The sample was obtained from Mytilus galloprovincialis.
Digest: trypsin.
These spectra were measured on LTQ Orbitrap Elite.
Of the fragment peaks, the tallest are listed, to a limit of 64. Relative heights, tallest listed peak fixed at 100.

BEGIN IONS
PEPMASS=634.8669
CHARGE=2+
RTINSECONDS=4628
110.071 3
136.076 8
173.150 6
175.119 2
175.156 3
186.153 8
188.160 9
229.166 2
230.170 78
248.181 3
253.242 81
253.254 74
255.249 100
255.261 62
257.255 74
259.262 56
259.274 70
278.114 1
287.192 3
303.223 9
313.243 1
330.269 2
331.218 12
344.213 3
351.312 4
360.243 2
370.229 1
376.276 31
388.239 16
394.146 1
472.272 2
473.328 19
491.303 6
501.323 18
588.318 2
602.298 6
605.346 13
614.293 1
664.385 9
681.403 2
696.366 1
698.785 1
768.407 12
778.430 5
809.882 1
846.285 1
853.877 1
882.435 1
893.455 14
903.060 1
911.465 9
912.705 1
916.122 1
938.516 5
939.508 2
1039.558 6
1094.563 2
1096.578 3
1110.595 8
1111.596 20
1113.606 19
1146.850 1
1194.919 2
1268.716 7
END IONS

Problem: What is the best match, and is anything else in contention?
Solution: [+229.1629]-TGLYNDK[+229.1629] (prob. 0.99)

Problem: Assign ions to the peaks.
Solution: 376.276 y1, 491.303 y2, 605.346 y3, 768.407 y4, 938.516 y6, 331.218 b1, 388.239 b2, 501.323 b3, 664.385 b4, 778.430 b5, 893.455 b6, 588.318 y3-17, 370.229 b2-18, 303.223 a1, 360.243 a2, 473.328 a3, 1268.716 precursor, 136.076 Y immonium, 230.170 intact tag

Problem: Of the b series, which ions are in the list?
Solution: b1, b2, b3, b4, b5 and b6.